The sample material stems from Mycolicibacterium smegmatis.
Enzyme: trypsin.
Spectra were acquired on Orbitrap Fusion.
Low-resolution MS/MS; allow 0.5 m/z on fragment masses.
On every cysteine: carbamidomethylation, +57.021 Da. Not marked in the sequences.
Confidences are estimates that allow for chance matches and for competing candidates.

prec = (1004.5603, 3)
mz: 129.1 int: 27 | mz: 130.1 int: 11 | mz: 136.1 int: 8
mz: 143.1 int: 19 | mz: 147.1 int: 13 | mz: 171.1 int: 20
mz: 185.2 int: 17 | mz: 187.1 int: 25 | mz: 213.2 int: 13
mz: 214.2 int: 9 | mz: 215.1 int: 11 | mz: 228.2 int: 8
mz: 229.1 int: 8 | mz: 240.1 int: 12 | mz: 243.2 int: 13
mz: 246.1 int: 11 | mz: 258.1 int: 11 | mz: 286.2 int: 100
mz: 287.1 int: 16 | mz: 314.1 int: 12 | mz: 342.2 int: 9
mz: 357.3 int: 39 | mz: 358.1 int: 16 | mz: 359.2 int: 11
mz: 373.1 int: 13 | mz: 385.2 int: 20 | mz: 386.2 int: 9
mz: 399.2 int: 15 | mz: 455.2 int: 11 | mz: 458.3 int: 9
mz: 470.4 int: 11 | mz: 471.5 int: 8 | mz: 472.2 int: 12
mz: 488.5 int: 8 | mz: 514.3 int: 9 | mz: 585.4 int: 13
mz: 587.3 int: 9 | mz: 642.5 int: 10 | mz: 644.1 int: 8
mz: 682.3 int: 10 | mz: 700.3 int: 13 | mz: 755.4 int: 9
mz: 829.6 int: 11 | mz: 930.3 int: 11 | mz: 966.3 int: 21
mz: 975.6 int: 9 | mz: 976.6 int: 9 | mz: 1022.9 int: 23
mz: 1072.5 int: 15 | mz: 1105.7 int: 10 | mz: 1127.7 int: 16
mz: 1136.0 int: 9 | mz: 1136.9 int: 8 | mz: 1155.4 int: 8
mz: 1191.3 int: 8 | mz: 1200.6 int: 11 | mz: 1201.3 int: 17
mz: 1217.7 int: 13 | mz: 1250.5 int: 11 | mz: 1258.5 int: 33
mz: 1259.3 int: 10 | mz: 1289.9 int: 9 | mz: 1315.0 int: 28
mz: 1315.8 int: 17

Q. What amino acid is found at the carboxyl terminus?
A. Lysine, K.

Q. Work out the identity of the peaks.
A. y1 +K (147.1) | y2 +V (246.1) | y4 +VL (458.3) | y6 +NQ (700.3) | y8 +FK (975.6) | y8++ (488.5) | y10 +LE (1217.7) | y16++ (930.3) | y20++ (1136.0) | b2 +VA (171.1) | b3 +D (286.2) | b4 +V (385.2) | y1-H2O (129.1) | y2-H2O (228.2) | y21-H2O++ (1191.3) | a2 (143.1) | a3 (258.1) | a4 (357.3) | a6 (585.4)

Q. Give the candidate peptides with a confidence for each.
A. {"VADVLDEQVLAEKIEAALEFKNQVLVK": "99%"}

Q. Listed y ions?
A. y1, y2, y4, y6, y8, y10, y16 and y20.